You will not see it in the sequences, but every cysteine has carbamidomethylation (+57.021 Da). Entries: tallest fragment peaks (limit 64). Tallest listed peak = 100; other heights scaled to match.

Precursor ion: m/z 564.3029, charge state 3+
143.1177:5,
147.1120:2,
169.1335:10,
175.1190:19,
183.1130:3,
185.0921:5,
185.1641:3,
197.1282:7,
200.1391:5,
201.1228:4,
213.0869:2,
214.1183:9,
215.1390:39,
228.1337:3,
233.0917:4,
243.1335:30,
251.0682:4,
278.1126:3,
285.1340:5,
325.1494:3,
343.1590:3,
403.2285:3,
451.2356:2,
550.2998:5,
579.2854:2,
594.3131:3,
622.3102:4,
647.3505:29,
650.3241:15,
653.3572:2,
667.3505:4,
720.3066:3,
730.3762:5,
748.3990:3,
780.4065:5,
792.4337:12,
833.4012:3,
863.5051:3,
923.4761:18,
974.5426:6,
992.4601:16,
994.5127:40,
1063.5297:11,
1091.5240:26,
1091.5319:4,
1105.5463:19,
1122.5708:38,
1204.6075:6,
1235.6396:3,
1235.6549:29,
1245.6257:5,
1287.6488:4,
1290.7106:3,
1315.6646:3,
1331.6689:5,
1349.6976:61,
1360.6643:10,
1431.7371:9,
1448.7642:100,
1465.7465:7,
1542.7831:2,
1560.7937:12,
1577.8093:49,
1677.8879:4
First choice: LEVNLQAMK[+14.0157]AQFER
Reliability: probable, 90%
PTMs: methylation on K9; Error: -0.2 ppm; Explained intensity: 69%; Backbone bonds with an ion: 11 of 13; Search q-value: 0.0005; Source protein: Myosin-9 (MYH9, P35579); Location: 1558-1571; Precursor neutral mass: 1689.887 Da; Stretches of unproven order: Q11-E13
Explained peaks: 175.1190 (y1), 200.1391 (NL-CO internal), 214.1183 (VN internal), 215.1390 (a2), 228.1337 (NL internal), 243.1335 (b2), 325.1494 (EVN-H2O internal), 343.1590 (EVN internal), 579.2854 (y4), 650.3241 (y5), 780.4065 (y13-H2O++), 792.4337 (y6), 923.4761 (y7), 994.5127 (y8), 1105.5463 (y9-NH3), 1122.5708 (y9), 1235.6549 (y10), 1349.6976 (y11), 1431.7371 (y12-NH3), 1448.7642 (y12), 1560.7937 (y13-NH3), 1577.8093 (y13)

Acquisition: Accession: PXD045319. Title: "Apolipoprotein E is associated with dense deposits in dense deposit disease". Species sampled: Homo sapiens. Experimental condition: material: laser-microdissected glomeruli (FFPE kidney biopsy); clinical group: C3 glomerulonephritis. Protease: trypsin.